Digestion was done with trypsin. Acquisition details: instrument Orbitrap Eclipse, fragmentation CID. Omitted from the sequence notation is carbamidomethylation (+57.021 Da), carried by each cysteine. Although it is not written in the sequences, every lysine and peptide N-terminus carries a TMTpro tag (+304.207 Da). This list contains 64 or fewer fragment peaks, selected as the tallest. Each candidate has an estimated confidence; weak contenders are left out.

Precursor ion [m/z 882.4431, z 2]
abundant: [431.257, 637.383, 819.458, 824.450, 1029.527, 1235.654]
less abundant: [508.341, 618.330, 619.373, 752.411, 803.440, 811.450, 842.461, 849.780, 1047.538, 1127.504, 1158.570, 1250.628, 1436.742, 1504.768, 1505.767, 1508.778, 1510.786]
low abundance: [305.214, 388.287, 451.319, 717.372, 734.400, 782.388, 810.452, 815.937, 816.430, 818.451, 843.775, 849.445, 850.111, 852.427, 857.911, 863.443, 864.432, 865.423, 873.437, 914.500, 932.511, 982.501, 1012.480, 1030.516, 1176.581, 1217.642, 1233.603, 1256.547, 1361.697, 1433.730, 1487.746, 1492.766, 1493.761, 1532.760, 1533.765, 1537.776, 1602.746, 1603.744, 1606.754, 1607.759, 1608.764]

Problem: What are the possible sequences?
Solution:
  GS(+79.97)PRTEDEGK (99%)

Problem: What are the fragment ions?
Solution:
- y8, 1235.654
- b7-98, 1029.527
- y3, 637.383
- b2-98, 431.257
- b7, 1127.504
- y3-18, 619.373
- y2, 508.341
- b8-98, 1158.570
- y4, 752.411
- y8^2, 618.330
- y6, 982.501
- b8, 1256.547
- b6, 1012.480
- y8-18, 1217.642
- b6-98, 914.500
- b4, 782.388
- intact tag, 305.214
- b5-18, 865.423
- y5-17, 864.432
- y1, 451.319
- precursor-18^2, 873.437
- y4-18, 734.400
- y5-18, 863.443

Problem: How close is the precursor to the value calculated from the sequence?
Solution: A theoretical m/z of 882.4447 puts the error at -1.8 ppm.